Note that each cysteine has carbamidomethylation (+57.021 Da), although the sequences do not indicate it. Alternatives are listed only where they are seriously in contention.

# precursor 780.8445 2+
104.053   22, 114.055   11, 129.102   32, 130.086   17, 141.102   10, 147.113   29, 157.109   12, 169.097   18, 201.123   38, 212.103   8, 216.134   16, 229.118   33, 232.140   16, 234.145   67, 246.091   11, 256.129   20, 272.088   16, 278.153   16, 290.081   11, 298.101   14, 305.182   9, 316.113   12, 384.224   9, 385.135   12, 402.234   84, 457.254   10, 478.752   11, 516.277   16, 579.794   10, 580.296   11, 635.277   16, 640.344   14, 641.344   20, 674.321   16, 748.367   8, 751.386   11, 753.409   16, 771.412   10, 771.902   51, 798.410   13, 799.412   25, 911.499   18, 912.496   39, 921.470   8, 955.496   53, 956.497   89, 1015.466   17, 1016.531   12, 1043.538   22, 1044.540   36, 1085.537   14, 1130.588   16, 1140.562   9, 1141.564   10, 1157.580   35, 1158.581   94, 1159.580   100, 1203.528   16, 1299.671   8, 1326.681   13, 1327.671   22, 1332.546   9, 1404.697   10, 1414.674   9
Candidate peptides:
  VEEGM(ox)NHINQDMK | 0.90
Chemical formula: C62H101N19O24S2
Theoretical neutral mass: 1559.6708 Da
Error: +2.3 ppm
From protein: Isoform 2 of Synaptosomal-associated protein 25 (SNAP25, P60880-2)
Taxon: Homo sapiens
Stretches of unproven order: V1-E2, G4-H7, N9-D11
Annotated peaks: 104.053: immonium M; 129.102: y1-H2O; 130.086: y1-NH3; 147.113: y1; 201.123: a2; 229.118: b2; 278.153: y2; 635.277: y5; 748.367: y6; 1203.528: y10; 1332.546: y11

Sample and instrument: Sample from Homo sapiens. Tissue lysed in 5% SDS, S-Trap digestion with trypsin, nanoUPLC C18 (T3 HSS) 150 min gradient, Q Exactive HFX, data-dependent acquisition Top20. Sample details: material: brain tissue; clinical group: idiopathic Parkinson's disease. Enzymatic digestion was performed using trypsin. Fragmentation by HCD.